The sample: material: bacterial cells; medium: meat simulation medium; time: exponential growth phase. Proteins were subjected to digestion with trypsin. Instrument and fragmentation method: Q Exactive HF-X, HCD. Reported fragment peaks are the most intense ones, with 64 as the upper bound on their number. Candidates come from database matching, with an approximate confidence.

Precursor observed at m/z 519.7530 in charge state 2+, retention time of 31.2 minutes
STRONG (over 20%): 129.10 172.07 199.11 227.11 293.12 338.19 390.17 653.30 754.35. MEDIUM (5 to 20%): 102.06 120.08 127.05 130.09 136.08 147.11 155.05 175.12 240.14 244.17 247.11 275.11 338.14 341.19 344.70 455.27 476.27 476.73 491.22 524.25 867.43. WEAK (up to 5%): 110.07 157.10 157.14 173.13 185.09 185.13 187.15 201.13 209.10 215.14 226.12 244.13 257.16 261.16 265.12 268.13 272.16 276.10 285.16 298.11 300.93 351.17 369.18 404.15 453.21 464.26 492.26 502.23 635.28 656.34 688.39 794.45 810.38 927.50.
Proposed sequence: GNLTEADYR
Est. probability: 99%
PTMs: none
Error: +13.1 ppm
Matched intensity: 31%
Cleavages seen: 7 of 8
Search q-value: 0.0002
Taxon: Brochothrix thermosphacta
Residues whose order the peaks leave open: G1-N2
Fragment assignments: 102.06 (imm E), 136.08 (imm Y), 155.05 (b2-17), 172.07 (b2), 175.12 (y1), 257.16 (a3), 268.13 (b3-17), 285.16 (b3), 338.19 (y2), 369.18 (b4-17), 453.21 (y3), 524.25 (y4), 635.28 (y5-18), 653.30 (y5), 754.35 (y6), 867.43 (y7)